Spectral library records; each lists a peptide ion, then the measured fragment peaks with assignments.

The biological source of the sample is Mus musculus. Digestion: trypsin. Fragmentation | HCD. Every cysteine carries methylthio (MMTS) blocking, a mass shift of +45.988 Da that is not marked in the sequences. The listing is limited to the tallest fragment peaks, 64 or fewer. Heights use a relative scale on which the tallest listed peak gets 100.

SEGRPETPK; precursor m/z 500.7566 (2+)
147.1129	17	y1
158.9641	7	?
171.0766	5	?
173.1282	7	?
175.1189	9	?
178.2285	11	?
189.0869	21	a2
201.1235	9	?
217.0821	12	b2
226.1549	24	y2-H2O
242.1505	2	?
244.1655	84	y2
301.1870	7	?
312.6634	2	?
345.2127	17	y3
349.7050	2	?
369.6860	7	?
370.1717	5	b7-H2O 2+
370.7061	9	?
379.1776	10	b7 2+
383.7137	6	y7-H2O 2+
392.7192	49	y7 2+
400.2285	2	?
404.7015	2	?
405.6918	3	?
418.6977	3	b8-H2O 2+
427.2000	3	?
427.7032	8	b8 2+
430.2038	13	b4
448.2352	3	y8-H2O 2+
457.2417	5	y8 2+
457.2763	35	?
469.2700	6	?
478.7425	33	?
482.7470	4	?
483.2435	6	?
485.2708	7	?
486.2109	12	?
487.2622	34	?
491.2804	5	?
491.7510	87	prec-H2O 2+
514.2051	3	?
541.2736	6	?
571.3076	13	y5
624.3171	2	?
628.3026	2	a6
656.2986	38	b6
697.4003	3	?
698.3997	7	?
713.3148	17	?
729.3512	18	a7
739.3369	36	b7-H2O
744.4219	2	?
757.3469	100	b7
759.4474	5	?
760.3575	5	?
766.4215	6	y7-H2O
767.4107	7	y7-NH3
773.3803	2	?
777.4636	2	?
784.4309	22	y7
854.4052	4	b8
871.4589	3	?
872.4091	18	?
Reliability: 0.99